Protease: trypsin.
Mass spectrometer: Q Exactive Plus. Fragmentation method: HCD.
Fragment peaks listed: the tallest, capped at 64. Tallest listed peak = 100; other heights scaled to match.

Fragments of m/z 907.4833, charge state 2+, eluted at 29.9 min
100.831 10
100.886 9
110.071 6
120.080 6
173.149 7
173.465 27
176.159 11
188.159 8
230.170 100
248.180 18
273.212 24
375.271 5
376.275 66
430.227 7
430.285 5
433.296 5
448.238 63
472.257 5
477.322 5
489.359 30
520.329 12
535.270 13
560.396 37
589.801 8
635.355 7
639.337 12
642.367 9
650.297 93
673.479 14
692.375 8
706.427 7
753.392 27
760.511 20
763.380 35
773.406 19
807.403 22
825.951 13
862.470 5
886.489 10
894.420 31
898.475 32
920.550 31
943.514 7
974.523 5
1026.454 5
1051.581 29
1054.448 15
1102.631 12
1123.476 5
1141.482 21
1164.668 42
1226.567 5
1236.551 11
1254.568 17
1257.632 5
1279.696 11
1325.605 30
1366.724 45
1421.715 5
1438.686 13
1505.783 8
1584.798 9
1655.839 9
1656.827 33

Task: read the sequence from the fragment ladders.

For the precursor at m/z 907.4833 in charge state 2+, the neutral mass is 1812.952 Da.

Starting from water plus a proton (19.018), the y series reads from the C-terminus:
y1 376.275: +357.257 = K(+229.16)
y2 489.359: +113.084 = L/I
y3 560.396: +71.037 = A
y4 673.479: +113.083 = L/I
y5 760.511: +87.032 = S
y6 920.550: +160.039 = C(+57.02)
y7 1051.581: +131.031 = M
y8 1164.668: +113.087 = L/I
y9 1279.696: +115.028 = D
y10 1366.724: +87.028 = S
Taking the last y ion from MH+ leaves 447.24 = a gap that fits A + M(+15.99), or M + S, after taking off the terminal +229.16 (order open)

Start at 1.007 (a proton) and follow the b series from the N-terminus:
b? 448.238: +447.231 = a gap that fits A + M(+15.99), or M + S, after taking off the terminal +229.16 (order open)
b? 535.270: +87.032 = S
b? 650.297: +115.027 = D
b? 763.380: +113.083 = L/I
b? 894.420: +131.040 = M
b? 1054.448: +160.028 = C(+57.02)
b? 1141.482: +87.034 = S
b? 1254.568: +113.086 = L/I
b? 1325.605: +71.037 = A
b? 1438.686: +113.081 = L/I
Step from the last b ion to MH+ less water: 357.26 = K(+229.16)

These steps get as far as {447.231}SDLMC[Carbamidomethyl]SLALK[TMT6plex], leaving the gaps open. Each L may be isoleucine.

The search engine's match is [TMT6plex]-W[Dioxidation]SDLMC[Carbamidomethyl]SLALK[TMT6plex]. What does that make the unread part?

[TMT6plex]-W[Dioxidation] accounts for the 447.231 gap (calc. 447.232).
Total: 1812.952 Da calculated, 1812.952 Da from the precursor.

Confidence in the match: 90%
Peak labels: whole tag (230.170); y1 (376.275); b1 (448.238); y2 (489.359); b2 (535.270); y3 (560.396); b3 (650.297); y4 (673.479); y5 (760.511); b4 (763.380); b5 (894.420); precursor-H2O²⁺ (898.475); y6 (920.550); a6 (1026.454); y7 (1051.581); b6 (1054.448); b7-H2O (1123.476); b7 (1141.482); y8 (1164.668); a8 (1226.567); b8-H2O (1236.551); b8 (1254.568); y9 (1279.696); b9 (1325.605); y10 (1366.724); b10 (1438.686)